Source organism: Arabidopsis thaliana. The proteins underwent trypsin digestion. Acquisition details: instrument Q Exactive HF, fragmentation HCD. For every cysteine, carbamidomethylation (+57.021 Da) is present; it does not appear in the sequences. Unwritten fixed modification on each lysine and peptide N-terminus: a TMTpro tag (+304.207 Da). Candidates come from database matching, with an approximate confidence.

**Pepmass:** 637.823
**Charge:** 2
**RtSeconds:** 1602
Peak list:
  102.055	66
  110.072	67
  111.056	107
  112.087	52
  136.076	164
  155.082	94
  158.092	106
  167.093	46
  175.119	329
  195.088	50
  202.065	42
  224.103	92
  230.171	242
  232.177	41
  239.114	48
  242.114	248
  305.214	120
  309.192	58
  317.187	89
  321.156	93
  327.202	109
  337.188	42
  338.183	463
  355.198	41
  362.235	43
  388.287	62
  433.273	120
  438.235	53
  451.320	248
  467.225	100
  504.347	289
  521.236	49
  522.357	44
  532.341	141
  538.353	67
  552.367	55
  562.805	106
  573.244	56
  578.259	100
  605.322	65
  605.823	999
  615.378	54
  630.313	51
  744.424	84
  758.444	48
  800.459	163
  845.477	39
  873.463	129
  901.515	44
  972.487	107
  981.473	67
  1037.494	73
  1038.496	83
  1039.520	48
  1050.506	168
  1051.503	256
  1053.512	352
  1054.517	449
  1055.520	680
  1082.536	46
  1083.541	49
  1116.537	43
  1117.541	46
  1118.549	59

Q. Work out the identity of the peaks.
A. 175.119 [y1], 338.183 [y2], 467.225 [y3], 362.235 [b1], 433.273 [b2], 532.341 [b3], 158.092 [y1-NH3], 321.156 [y2-NH3], 578.259 [y4-H2O], 615.378 [b4-CH4SO], 744.424 [b5-CH4SO], 873.463 [b6-CH4SO], 504.347 [a3], 605.823 [precursor-CH4SO^2], 102.055 [Imm-E], 112.087 [Imm-R-NH3], 136.076 [Imm-Y], 305.214 [tag ion]

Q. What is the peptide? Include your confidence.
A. GAVM[Oxidation]EEYR 99%